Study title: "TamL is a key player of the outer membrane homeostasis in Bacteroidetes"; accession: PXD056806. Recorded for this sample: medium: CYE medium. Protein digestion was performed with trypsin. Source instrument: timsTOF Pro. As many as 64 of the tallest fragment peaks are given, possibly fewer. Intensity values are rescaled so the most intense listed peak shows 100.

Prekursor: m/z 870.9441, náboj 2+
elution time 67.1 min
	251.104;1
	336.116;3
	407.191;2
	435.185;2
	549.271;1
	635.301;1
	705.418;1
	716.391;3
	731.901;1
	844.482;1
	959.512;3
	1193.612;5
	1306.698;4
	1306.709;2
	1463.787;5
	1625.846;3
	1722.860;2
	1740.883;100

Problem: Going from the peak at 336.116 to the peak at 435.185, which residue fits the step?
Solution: The difference is 99.069, which corresponds to valine (V), residue mass 99.068.

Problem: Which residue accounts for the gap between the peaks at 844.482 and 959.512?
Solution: The observed gap, 115.030, agrees with the residue mass of aspartate (D), 115.027.

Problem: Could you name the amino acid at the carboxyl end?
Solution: Arginine, symbol R.

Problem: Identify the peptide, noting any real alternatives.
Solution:
- DYGVISFDKGEEIIR 99%

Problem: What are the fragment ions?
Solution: 716.391 (y6), 844.482 (y7), 959.512 (y8), 1193.612 (y10), 1306.698 (y11), 731.901 (y13^2), 1625.846 (y14), 336.116 (b3), 435.185 (b4), 635.301 (b6), 251.104 (a2), 407.191 (a4), 1740.883 (parent)

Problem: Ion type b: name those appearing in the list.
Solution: b3, b4 and b6.